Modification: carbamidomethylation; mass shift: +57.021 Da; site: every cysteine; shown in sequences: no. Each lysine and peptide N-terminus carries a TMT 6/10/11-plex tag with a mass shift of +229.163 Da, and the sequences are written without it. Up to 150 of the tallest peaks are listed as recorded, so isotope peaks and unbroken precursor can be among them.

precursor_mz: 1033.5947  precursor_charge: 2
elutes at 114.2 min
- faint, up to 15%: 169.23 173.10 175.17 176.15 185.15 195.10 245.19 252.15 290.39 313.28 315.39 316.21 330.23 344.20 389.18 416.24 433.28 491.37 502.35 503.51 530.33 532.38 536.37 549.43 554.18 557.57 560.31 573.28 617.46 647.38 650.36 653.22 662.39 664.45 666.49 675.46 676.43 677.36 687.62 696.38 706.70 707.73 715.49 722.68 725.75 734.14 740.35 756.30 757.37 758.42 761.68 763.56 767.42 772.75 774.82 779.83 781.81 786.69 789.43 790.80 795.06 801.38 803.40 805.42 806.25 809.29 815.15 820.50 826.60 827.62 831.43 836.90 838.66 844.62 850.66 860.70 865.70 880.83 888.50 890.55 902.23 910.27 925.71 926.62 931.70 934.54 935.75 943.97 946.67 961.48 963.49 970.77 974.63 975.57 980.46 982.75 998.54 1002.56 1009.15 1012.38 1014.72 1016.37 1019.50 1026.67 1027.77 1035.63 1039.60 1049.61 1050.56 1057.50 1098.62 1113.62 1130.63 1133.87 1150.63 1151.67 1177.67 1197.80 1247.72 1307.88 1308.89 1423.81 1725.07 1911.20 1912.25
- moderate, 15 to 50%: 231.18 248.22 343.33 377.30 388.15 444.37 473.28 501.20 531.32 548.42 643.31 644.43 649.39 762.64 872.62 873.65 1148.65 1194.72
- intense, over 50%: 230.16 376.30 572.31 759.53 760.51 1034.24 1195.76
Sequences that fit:
  LTSLDIPATYLTGDK, 99%
Modifications: only the fixed ones; Molecular formula: C88[13C]8H158N18[15N]2O29; Error: +1.7 ppm; Intensity explained: 22%; Bond coverage: 12 of 14; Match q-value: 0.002; Stretches of unproven order: S3-L4, P7-A8
Annotation: a1 at 315.39; b1 at 343.33; y1 at 376.30; y1 isotope at 377.30; b2 at 444.37; y2 at 491.37; y3-H2O at 530.33; b3 or y3-NH3 at 531.32; y3 at 548.42; b4 at 644.43; y4 at 649.39; b5 at 759.53; y5 at 762.64; a6 at 844.62; b6 at 872.62; y6 at 925.71; y7 at 1026.67; y9-NH3 at 1177.67; y9 at 1194.72; y10 at 1307.88

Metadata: The specimen is from Homo sapiens. The sample was digested using trypsin. Acquired on Orbitrap Fusion with HCD. MS2 resolution: low (0.5 m/z tolerance).